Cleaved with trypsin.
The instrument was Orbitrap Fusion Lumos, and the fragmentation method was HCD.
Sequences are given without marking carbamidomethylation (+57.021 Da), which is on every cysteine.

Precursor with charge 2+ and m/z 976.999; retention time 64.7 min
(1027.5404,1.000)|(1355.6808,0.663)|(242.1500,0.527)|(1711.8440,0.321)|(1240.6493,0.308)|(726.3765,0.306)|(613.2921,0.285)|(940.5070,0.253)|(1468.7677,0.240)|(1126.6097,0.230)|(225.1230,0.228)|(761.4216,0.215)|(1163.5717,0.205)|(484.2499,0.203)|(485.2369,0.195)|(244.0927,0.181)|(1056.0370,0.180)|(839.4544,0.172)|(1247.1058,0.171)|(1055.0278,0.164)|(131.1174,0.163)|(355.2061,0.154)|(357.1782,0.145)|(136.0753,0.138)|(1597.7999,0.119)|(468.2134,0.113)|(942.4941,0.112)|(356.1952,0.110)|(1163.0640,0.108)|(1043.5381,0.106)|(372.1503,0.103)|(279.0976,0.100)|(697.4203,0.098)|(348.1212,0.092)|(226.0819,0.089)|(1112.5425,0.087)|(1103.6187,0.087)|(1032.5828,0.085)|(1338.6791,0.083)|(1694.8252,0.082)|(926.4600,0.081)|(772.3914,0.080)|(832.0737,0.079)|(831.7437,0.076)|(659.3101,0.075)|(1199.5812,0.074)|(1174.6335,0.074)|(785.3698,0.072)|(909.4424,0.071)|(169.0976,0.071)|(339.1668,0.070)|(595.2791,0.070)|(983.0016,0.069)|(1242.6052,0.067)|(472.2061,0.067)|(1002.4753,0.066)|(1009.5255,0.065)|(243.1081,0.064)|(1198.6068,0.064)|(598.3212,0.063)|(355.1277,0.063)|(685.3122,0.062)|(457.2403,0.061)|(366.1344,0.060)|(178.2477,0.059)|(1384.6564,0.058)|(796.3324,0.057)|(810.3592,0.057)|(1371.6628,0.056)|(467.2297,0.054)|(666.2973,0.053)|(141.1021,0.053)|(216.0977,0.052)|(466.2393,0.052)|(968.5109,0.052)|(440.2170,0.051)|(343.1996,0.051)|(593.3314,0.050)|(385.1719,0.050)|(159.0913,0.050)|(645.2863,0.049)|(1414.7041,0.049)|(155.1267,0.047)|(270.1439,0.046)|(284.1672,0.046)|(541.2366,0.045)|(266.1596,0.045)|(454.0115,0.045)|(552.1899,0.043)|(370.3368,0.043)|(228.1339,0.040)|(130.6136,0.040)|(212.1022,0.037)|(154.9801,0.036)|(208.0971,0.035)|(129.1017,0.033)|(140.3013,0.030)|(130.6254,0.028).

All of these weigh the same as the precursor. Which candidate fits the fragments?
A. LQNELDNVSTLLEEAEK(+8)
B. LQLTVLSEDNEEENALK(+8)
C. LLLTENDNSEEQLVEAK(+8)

Chosen: A (LQNELDNVSTLLEEAEK(+8)). Matched fragment ions of the b and y series: 20 for A, 5 for B and 2 for C.

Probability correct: 99%
Identified fragments: y1 155.1267, y2 284.1672, y3 355.2061, y4 484.2499, y5 613.2921, y6 726.3765, y7 839.4544, y8 940.5070, y9 1027.5404, y10 1126.6097, y11 1240.6493, y12 1355.6808, y13 1468.7677, y14 1597.7999, y15 1711.8440, b2 242.1500, b3 356.1952, b4 485.2369, b5 598.3212, b8 926.4600, y2-H2O 266.1596, y4-H2O 466.2393, y5-H2O 595.2791, y9-H2O 1009.5255, y15-NH3 1694.8252, b2-NH3 225.1230, b3-NH3 339.1668, b4-H2O 467.2297, b4-NH3 468.2134, b7-NH3 810.3592, b8-NH3 909.4424, a4 457.2403, internal NE-CO 216.0977, internal NE-H2O 226.0819, internal QN 243.1081, internal NE 244.0927, internal NEL 357.1782, internal QNE 372.1503, internal NELD 472.2061